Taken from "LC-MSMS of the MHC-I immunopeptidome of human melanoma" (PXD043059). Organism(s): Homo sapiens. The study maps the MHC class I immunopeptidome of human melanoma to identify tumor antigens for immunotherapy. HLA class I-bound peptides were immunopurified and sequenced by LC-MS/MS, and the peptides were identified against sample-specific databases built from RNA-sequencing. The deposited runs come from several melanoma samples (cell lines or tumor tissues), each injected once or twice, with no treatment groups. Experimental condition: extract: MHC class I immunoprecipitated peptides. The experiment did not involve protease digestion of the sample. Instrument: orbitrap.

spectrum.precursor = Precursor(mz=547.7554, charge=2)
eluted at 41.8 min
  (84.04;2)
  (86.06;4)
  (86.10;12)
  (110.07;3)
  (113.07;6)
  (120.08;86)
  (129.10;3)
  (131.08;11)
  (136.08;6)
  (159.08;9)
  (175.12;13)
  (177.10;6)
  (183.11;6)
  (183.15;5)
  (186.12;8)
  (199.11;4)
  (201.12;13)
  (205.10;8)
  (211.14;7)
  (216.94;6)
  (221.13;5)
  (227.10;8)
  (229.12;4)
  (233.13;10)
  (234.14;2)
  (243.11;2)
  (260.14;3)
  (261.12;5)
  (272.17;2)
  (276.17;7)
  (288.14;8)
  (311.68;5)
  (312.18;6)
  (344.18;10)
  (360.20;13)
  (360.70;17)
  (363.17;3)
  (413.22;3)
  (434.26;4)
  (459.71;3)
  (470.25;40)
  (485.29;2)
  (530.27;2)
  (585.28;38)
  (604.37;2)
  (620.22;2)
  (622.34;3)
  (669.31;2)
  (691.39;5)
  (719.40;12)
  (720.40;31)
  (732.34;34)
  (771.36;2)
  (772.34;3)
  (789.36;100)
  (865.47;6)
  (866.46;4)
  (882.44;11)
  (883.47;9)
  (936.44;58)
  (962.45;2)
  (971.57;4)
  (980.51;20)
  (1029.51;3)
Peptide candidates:
- GTFGFDGHTR	99%
Molecular formula: C48H67N15O15
Calculated mass: 1093.4941 Da
Matched intensity: 59%
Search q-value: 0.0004
Source protein: Sodium-dependent phosphate transporter 2 (SLC20A2, Q08357)
Species: Homo sapiens
Neutral mass: 1093.496 Da
Order not fixed by the main ion series: G1-T2
Identified fragments: imm(H) = 110.07 | imm(F) = 120.08 | a2 = 131.08 | b2 = 159.08 | y1 = 175.12 | int FG-CO = 177.10 | int FG = 205.10 | y2 = 276.17 | b3-H2O = 288.14 | b4 = 363.17 | y3 = 413.22 | y8-H2O++ = 459.71 | y4 = 470.25 | y5 = 585.28 | y6 = 732.34 | y7-H2O = 771.36 | y7-NH3 = 772.34 | y7 = 789.36 | y8 = 936.44